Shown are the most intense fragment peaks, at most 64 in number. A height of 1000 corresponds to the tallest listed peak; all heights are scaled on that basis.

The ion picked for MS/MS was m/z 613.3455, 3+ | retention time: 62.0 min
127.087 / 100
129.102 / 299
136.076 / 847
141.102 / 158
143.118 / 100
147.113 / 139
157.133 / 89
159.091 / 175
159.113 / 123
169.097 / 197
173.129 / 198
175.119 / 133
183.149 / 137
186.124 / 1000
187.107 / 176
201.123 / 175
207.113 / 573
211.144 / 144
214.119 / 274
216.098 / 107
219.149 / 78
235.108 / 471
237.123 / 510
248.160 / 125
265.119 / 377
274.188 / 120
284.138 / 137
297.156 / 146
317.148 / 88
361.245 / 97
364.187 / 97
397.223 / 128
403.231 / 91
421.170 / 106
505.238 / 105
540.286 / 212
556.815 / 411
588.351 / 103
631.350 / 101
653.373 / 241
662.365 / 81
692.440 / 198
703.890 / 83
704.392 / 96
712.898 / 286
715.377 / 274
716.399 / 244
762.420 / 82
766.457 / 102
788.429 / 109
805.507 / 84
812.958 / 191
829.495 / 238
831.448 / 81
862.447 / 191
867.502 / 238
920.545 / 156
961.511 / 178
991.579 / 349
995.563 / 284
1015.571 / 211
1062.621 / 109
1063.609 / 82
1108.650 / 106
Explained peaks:
186.124  a2
712.898  y12++
995.563  y8
214.119  b2
653.373  y5
867.502  y7
540.286  y4
812.958  y14++
297.156  b3-H2O
175.119  y1
274.188  y2
1108.650  y9
766.457  y6
704.392  y12-NH3++
403.231  y3
317.148  internal TNT
703.890  y12-H2O++
662.365  y11++
Possible sequences:
  NVTVTNTLQTILHEVR (prob. 99%)
Matched intensity: 29% | Source protein: glutamine--tRNA ligase (PSYICH_LOCUS13446, A0A9P0D3Q3) | Protein positions: 28-43
Probably mixed in: TYVFPIWDGK, charge 2, m/z 613.32; its peaks: y1 147.113, b2 265.119, b3 364.187, y4 505.238, y6 715.377, y7 862.447, y8 961.511

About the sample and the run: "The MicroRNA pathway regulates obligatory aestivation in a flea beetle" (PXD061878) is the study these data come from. Species sampled: Psylliodes chrysocephalus. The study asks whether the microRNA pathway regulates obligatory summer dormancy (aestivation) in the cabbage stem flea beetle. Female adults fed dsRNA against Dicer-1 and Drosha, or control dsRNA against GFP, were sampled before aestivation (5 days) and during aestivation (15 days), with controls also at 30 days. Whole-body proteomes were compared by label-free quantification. Sample details: material: whole body, adult females (pool of 4). The digesting enzyme was trypsin. Spectra were recorded on Q Exactive using HCD fragmentation.